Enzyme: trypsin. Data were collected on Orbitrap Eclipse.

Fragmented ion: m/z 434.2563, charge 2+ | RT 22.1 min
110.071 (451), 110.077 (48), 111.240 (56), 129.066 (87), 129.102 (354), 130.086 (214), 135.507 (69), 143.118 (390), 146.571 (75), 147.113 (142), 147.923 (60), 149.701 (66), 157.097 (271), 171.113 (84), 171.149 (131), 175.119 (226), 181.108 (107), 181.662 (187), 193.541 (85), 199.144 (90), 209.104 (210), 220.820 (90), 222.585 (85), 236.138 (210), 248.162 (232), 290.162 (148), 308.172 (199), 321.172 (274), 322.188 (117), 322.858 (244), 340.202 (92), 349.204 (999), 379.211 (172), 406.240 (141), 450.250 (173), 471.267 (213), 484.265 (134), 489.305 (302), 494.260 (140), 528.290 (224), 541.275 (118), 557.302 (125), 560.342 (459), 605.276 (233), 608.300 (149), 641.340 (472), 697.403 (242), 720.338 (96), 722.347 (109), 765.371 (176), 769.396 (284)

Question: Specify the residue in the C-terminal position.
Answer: K, lysine.

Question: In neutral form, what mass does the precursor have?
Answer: 866.498 Da, from (m/z − 1.00728) × 2.

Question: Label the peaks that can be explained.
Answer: immonium H at 110.071 | y1-H2O at 129.102 | y1-NH3 at 130.086 | a2 at 143.118 | y1 at 147.113 | b2 at 171.113 | internal HA-CO at 181.108 | internal HA at 209.104 | y2 at 248.162 | b3-H2O at 290.162 | b3 at 308.172 | internal HAL at 322.188 | y6-H2O 2+ at 340.202 | y6 2+ at 349.204 | b4 at 379.211 | internal HALQ at 450.250 | y4 at 489.305 | y5 at 560.342 | y6 at 697.403

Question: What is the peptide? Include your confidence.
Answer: AVHALQTK
Chance of being right: 0.99